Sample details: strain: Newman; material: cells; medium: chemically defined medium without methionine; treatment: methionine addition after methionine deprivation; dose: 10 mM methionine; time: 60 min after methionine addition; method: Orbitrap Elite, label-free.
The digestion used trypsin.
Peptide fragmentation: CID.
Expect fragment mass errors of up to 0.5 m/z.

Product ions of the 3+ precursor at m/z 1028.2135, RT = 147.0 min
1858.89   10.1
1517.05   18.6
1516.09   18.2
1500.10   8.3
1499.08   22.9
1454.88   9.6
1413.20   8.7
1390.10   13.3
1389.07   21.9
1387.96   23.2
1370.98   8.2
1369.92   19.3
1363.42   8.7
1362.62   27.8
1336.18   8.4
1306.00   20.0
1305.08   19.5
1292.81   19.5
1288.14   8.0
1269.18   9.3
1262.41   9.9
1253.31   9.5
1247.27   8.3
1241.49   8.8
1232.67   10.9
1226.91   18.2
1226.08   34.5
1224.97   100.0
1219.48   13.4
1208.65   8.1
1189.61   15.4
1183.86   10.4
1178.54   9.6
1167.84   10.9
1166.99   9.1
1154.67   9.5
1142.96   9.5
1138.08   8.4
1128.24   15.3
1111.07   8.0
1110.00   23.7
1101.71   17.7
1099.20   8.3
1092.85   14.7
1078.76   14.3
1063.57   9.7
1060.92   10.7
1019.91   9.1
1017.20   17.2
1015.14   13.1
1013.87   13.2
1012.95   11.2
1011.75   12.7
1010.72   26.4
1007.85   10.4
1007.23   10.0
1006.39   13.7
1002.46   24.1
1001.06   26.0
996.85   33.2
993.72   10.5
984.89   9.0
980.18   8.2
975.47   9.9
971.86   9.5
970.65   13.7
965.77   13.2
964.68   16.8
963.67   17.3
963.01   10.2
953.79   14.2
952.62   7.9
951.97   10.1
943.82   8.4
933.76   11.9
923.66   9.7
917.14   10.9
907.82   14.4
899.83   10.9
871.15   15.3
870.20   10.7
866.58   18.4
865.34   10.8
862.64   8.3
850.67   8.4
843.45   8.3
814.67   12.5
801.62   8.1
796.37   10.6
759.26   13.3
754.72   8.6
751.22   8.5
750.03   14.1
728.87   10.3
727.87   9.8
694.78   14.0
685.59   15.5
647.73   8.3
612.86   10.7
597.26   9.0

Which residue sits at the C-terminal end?
Residue: lysine (K).

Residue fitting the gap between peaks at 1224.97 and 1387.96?
That is a gap of 162.99, so it matches tyrosine (Y) (residue mass 163.06).

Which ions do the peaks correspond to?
{"y6": 685.59, "y8": 899.83, "y11": 1224.97, "y12": 1387.96, "y12^2": 694.78, "y13": 1516.09, "y17^2": 1010.72, "y19^2": 1110.00, "y22^2": 1305.08, "y23^2": 1362.62, "b13": 1454.88, "b19^2": 1092.85, "y11 13C": 1226.08, "y12 13C": 1389.07, "y13 13C": 1517.05}

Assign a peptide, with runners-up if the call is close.
SGSKDFQDVVDLYIQYPDIVDKLALLK
Probability correct: 0.99

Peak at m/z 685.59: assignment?
Ion y6 is the peak at m/z 685.59: the last 6 residues (KLALLK), charge 1+.

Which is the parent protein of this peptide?
Ribulose-5-phosphate reductase (tarJ, A0A0H3K5U9), residues 282 to 308.